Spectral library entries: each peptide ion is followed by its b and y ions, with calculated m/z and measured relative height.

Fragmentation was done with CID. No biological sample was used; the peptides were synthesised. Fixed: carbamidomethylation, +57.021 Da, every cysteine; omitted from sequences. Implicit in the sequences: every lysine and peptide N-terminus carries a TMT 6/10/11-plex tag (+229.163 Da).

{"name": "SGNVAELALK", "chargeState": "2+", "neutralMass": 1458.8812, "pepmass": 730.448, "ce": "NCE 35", "peaks": [[317.202,100,"b1"],[374.224,70,"b2"],[376.276,759,"y1"],[488.267,400,"b3"],[489.360,719,"y2"],[560.397,719,"y3"],[572.350,30,"y9^2"],[587.335,589,"b4"],[658.372,509,"b5"],[673.481,769,"y4"],[787.415,869,"b6"],[802.524,400,"y5"],[873.561,759,"y6"],[900.499,649,"b7"],[971.536,999,"b8"],[972.629,370,"y7"],[1084.620,619,"b9"],[1086.672,130,"y8"],[1143.693,260,"y9"]]}

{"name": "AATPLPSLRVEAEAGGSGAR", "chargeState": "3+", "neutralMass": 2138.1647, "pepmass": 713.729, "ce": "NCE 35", "peaks": [[252.630,20,"y6^2"],[301.207,180,"b1"],[303.178,20,"y3"],[372.244,220,"b2"],[388.188,10,"y9^2"],[390.210,30,"y4"],[447.231,40,"y5"],[473.292,390,"b3"],[502.244,20,"y11^2"],[504.252,130,"y6"],[568.853,200,"b9^2"],[570.345,40,"b4"],[575.290,539,"y7"],[580.294,70,"y12^2"],[618.387,80,"b10^2"],[636.836,100,"y13^2"],[680.352,60,"y14^2"],[682.909,470,"b11^2"],[683.429,999,"b5"],[704.332,240,"y8"],[718.427,50,"b12^2"],[728.879,110,"y15^2"],[775.369,490,"y9"],[780.482,20,"b6"],[782.948,709,"b13^2"],[785.421,40,"y16^2"],[818.467,220,"b14^2"],[833.947,500,"y17^2"],[846.978,180,"b15^2"],[867.514,100,"b7"],[875.488,260,"b16^2"],[884.471,370,"y18^2"],[904.412,290,"y10"],[919.004,210,"b17^2"],[919.990,729,"y19^2"],[947.515,390,"b18^2"],[980.598,50,"b8"],[983.034,370,"b19^2"],[1003.480,280,"y11"],[1136.699,10,"b9"],[1272.666,10,"y13"],[1364.810,10,"b11"]]}

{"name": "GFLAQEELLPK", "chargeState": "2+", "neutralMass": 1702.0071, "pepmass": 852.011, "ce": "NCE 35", "peaks": [[287.192,20,"b1"],[376.276,110,"y1"],[434.260,110,"b2"],[473.328,999,"y2"],[547.344,140,"b3"],[586.413,140,"y3"],[618.381,140,"b4"],[635.384,20,"y9^2"],[699.497,110,"y4"],[746.440,160,"b5"],[828.539,110,"y5"],[875.482,160,"b6"],[957.582,90,"y6"],[1004.525,260,"b7"],[1085.640,70,"y7"],[1117.609,440,"b8"],[1156.677,100,"y8"],[1230.693,799,"b9"],[1269.762,50,"y9"],[1416.830,20,"y10"]]}

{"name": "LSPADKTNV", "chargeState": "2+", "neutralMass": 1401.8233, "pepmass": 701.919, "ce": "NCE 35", "peaks": [[343.254,410,"b1"],[403.234,20,"y5^2"],[430.286,500,"b2"],[487.279,20,"y7^2"],[527.339,10,"b3"],[530.795,40,"y8^2"],[535.834,190,"b6^2"],[586.358,230,"b7^2"],[598.376,70,"b4"],[643.379,999,"b8^2"],[690.435,909,"y4"],[713.403,949,"b5"],[805.462,70,"y5"],[876.499,40,"y6"],[973.552,689,"y7"],[1060.584,619,"y8"]]}

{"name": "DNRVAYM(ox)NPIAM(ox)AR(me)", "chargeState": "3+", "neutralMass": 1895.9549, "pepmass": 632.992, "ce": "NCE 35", "peaks": [[189.135,120,"y1"],[239.626,10,"y4^2"],[308.174,30,"b3^2"],[344.694,70,"y6^2"],[345.197,300,"b1"],[357.708,30,"b4^2"],[393.227,50,"b5^2"],[401.716,10,"y7^2"],[459.240,20,"b2"],[474.759,90,"b6^2"],[475.233,50,"y8^2"],[478.244,60,"y4"],[548.276,120,"b7^2"],[556.765,50,"y9^2"],[592.284,180,"y10^2"],[605.298,999,"b8^2"],[615.341,250,"b3"],[641.818,10,"y11^2"],[653.824,10,"b9^2"],[688.381,160,"y6"],[710.366,130,"b10^2"],[714.410,100,"b4"],[719.868,30,"y12^2"],[745.885,160,"b11^2"],[776.890,410,"y13^2"],[785.447,30,"b5"],[802.424,90,"y7"],[819.402,160,"b12^2"],[854.921,180,"b13^2"],[948.510,30,"b6"],[949.459,30,"y8"],[1095.545,50,"b7"]]}

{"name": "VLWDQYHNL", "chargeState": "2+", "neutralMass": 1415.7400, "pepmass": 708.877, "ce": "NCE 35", "peaks": [[246.145,10,"y2"],[329.239,190,"b1"],[383.204,70,"y3"],[442.323,30,"b2"],[544.762,90,"y8^2"],[546.267,20,"y4"],[586.309,380,"b7^2"],[628.402,30,"b3"],[643.330,999,"b8^2"],[674.326,70,"y5"],[743.429,240,"b4"],[789.353,20,"y6"],[871.488,130,"b5"],[975.432,20,"y7"],[1034.551,370,"b6"],[1088.516,569,"y8"],[1171.610,40,"b7"]]}

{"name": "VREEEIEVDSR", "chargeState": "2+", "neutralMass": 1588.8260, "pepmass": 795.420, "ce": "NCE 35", "peaks": [[262.151,410,"y2"],[329.239,10,"b1"],[377.178,10,"y3"],[476.246,80,"y4"],[485.340,30,"b2"],[557.801,30,"b7^2"],[605.289,10,"y5"],[607.335,20,"b8^2"],[614.382,30,"b3"],[664.848,120,"b9^2"],[708.364,50,"b10^2"],[718.373,120,"y6"],[743.425,80,"b4"],[847.416,60,"y7"],[872.468,90,"b5"],[976.458,30,"y8"],[985.552,20,"b6"],[1105.501,30,"y9"],[1114.594,160,"b7"],[1213.663,30,"b8"],[1328.690,999,"b9"],[1415.722,30,"b10"]]}

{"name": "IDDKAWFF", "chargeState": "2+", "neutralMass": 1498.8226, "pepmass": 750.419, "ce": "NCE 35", "peaks": [[313.155,40,"y2"],[343.254,70,"b1"],[458.281,120,"b2"],[464.268,10,"y5^2"],[465.787,40,"b4^2"],[499.234,50,"y3"],[501.305,100,"b5^2"],[570.271,50,"y4"],[573.308,200,"b3"],[579.295,80,"y7^2"],[594.345,539,"b6^2"],[667.879,999,"b7^2"],[927.529,170,"y5"],[930.566,20,"b4"],[1001.603,30,"b5"],[1042.556,80,"y6"],[1157.583,60,"y7"],[1187.682,50,"b6"]]}

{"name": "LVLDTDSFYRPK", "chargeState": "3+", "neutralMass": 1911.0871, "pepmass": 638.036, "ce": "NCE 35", "peaks": [[315.218,20,"y3^2"],[343.254,50,"b1"],[376.276,20,"y1"],[442.323,50,"b2"],[473.328,160,"y2"],[513.800,999,"y6^2"],[555.407,40,"b3"],[571.314,10,"y7^2"],[621.838,350,"y8^2"],[670.434,210,"b4"],[679.351,30,"y9^2"],[720.390,60,"b10^2"],[735.893,90,"y10^2"],[771.481,10,"b5"],[785.427,160,"y11^2"],[886.508,280,"b6"],[973.540,20,"b7"],[1026.593,10,"y6"],[1120.609,10,"b8"]]}

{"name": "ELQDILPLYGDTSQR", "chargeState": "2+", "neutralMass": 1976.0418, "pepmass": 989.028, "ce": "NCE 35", "peaks": [[359.213,110,"b1"],[390.210,10,"y3"],[472.297,100,"b2"],[491.257,350,"y4"],[600.355,130,"b3"],[606.284,10,"y5"],[663.306,70,"y6"],[715.382,999,"b4"],[826.369,90,"y7"],[828.466,500,"b5"],[939.453,50,"y8"],[941.551,689,"b6"],[1036.506,799,"y9"],[1038.603,50,"b7"],[1149.590,310,"y10"],[1151.687,90,"b8"],[1262.674,519,"y11"],[1314.751,60,"b9"],[1371.772,10,"b10"],[1377.701,130,"y12"],[1486.799,190,"b11"],[1505.759,60,"y13"],[1618.844,90,"y14"],[1802.937,30,"b14"]]}

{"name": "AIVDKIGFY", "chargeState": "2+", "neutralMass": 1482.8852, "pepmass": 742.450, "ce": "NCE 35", "peaks": [[301.207,220,"b1"],[386.171,80,"y3"],[414.291,240,"b2"],[493.326,490,"b5^2"],[513.360,140,"b3"],[535.808,230,"y7^2"],[549.868,500,"b6^2"],[578.379,639,"b7^2"],[628.387,999,"b4"],[651.913,719,"b8^2"],[856.513,839,"y5"],[971.540,210,"y6"],[985.645,20,"b5"],[1070.608,290,"y7"],[1098.729,10,"b6"],[1183.692,190,"y8"]]}

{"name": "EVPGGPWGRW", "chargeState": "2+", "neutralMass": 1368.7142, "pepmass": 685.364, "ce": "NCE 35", "peaks": [[359.213,569,"b1"],[418.220,30,"y3"],[456.727,20,"y8^2"],[458.281,539,"b2"],[506.262,10,"y9^2"],[555.334,20,"b3"],[583.319,390,"b9^2"],[604.299,10,"y4"],[612.355,60,"b4"],[669.377,180,"b5"],[701.352,30,"y5"],[758.373,40,"y6"],[766.430,10,"b6"],[815.395,50,"y7"],[912.448,999,"y8"],[952.509,110,"b7"],[1009.530,50,"b8"],[1011.516,270,"y9"]]}

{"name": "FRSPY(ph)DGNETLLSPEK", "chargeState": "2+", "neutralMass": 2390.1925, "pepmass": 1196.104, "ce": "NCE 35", "peaks": [[376.276,90,"y1"],[377.239,20,"b1"],[505.318,30,"y2"],[533.340,70,"b2"],[602.371,420,"y3"],[620.372,70,"b3"],[688.298,20,"b9^2"],[689.403,300,"y4"],[795.364,20,"b11^2"],[802.487,100,"y5"],[837.895,10,"y12^2"],[915.571,70,"y6"],[960.454,40,"b5"],[1007.988,90,"y15^2"],[1008.469,90,"b15^2"],[1016.619,120,"y7"],[1075.481,909,"b6"],[1132.503,310,"b7"],[1145.661,40,"y8"],[1246.546,30,"b8"],[1259.704,20,"y9"],[1316.726,999,"y10"],[1375.588,50,"b9"],[1431.753,10,"y11"],[1589.720,30,"b11"],[1674.782,60,"y12"],[1702.804,150,"b12"],[1771.835,250,"y13"],[1789.836,30,"b13"],[1858.867,40,"y14"]]}